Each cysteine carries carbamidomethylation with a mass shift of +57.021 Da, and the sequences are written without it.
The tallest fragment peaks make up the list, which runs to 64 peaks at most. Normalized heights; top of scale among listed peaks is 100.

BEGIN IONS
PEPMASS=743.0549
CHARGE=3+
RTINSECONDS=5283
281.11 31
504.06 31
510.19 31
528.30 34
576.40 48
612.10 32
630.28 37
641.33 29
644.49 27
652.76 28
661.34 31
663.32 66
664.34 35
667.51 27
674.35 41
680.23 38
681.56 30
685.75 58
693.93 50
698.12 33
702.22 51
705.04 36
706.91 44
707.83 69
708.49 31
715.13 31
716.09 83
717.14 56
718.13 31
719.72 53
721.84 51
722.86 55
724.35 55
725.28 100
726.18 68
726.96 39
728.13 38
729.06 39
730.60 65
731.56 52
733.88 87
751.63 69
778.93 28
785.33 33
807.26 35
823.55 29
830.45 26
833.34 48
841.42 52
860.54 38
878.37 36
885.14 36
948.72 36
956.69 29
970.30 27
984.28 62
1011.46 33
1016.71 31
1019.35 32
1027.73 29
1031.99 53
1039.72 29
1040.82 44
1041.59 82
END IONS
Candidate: EMVSVLLSSLYGDGLSSTQIK
Reliability: 0.90
Modified residues: none
Stretches of unproven order: E1-V5, L7-Y11, G12-D13, G14-L15, S17-K21
Annotation: 576.40 [y5], 663.32 [y6], 833.34 [y8], 785.33 [y15 2+], 841.42 [y16 2+], 612.10 [b11 2+], 698.12 [b13 2+], 641.33 [y12 2+ or b6-H2O], 984.28 [y19 2+ or b19 2+], 664.34 [y6 M+1]

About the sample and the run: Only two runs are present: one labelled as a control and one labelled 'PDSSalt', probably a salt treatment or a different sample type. Protease used: trypsin. MS2 fragmentation method: CID. Expect fragment mass errors of up to 0.5 m/z.